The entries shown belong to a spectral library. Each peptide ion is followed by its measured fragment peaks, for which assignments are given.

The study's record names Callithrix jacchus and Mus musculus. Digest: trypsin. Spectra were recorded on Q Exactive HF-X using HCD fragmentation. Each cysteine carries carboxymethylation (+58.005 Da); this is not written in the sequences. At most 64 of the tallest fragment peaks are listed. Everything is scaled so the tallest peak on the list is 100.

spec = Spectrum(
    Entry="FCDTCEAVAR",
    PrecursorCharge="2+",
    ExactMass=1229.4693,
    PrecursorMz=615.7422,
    moz=[86.097, 101.071, 102.055, 110.072, 120.081, 129.066, 129.102, 130.086, 134.027, 136.076, 147.112, 157.133, 171.076, 173.128, 175.119, 185.128, 187.107, 187.144, 197.128, 198.087, 201.123, 214.118, 214.219, 215.139, 216.097, 233.095, 236.074, 237.134, 240.098, 246.156, 253.129, 261.091, 281.095, 289.161, 304.191, 309.089, 326.171, 345.224, 352.198, 353.181, 360.141, 370.207, 374.240, 416.261, 424.116, 473.221, 474.242, 545.304, 573.312, 597.381, 598.358, 632.319, 644.345, 706.317, 707.310, 757.426, 787.401, 802.401, 807.365, 886.469, 922.390, 969.388, 1015.511, 1083.409],
    intensity=[59.0, 14.6, 8.7, 27.2, 100.0, 4.6, 49.7, 5.7, 9.2, 9.4, 13.3, 8.6, 5.1, 9.6, 23.6, 8.4, 12.8, 13.0, 10.3, 5.7, 6.9, 4.7, 5.5, 11.0, 5.4, 21.4, 4.4, 6.9, 4.2, 5.5, 4.4, 6.6, 52.9, 5.1, 4.5, 11.5, 4.3, 4.6, 5.4, 7.0, 4.6, 5.7, 5.0, 9.9, 5.3, 5.7, 9.5, 9.1, 7.6, 6.6, 13.3, 10.0, 12.9, 16.2, 6.7, 5.6, 5.3, 4.5, 18.5, 4.2, 35.2, 4.2, 5.3, 10.0],
    ann=["", "", "imm E", "", "imm F", "", "", "", "", "", "", "", "", "", "y1", "", "", "", "", "", "", "", "", "", "", "", "", "", "", "y2", "", "", "a2", "", "", "b2", "", "y3", "", "", "", "", "", "y4", "b3", "", "", "y5", "", "", "", "", "", "y6", "", "", "", "", "y7", "", "y8", "", "", "y9"]
)
Estimated confidence: 0.99